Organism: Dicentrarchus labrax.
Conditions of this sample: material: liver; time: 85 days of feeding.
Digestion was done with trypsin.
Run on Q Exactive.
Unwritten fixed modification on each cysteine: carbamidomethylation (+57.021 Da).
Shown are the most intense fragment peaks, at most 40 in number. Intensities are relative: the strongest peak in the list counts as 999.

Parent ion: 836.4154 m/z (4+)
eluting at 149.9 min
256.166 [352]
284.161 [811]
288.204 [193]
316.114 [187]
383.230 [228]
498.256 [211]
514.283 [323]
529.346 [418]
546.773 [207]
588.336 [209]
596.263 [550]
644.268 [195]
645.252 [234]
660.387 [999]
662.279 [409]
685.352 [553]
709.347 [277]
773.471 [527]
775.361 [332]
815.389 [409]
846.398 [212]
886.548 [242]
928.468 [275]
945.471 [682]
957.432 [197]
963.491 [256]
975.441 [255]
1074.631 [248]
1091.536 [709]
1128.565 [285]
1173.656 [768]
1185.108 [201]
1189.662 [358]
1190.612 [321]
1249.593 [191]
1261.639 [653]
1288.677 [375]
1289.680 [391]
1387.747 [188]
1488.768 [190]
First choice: QAFDEAIAELDTLNEDSYKDSTLIMQLLR
Probability: 90%
Modified residues: none
Formula: C145H232N36O52S
Precursor mass error: -0.4 ppm
Intensity explained: 38%
Bonds covered: 12 of 28
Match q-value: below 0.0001
Taxon: Dicentrarchus labrax
Measured neutral mass: 3341.632 Da
Fragment ions: 288.204 = y2 | 529.346 = y4 | 660.387 = y5 | 773.471 = y6 | 886.548 = y7 | 1074.631 = y9 | 1189.662 = y10 | 963.491 = y16^2+ | 662.279 = b6 | 775.361 = b7 | 846.398 = b8 | 975.441 = b9 | 644.268 = b6-18 | 645.252 = b6-17 | 957.432 = b9-18 | 256.166 = internal AIA | 316.114 = internal DEA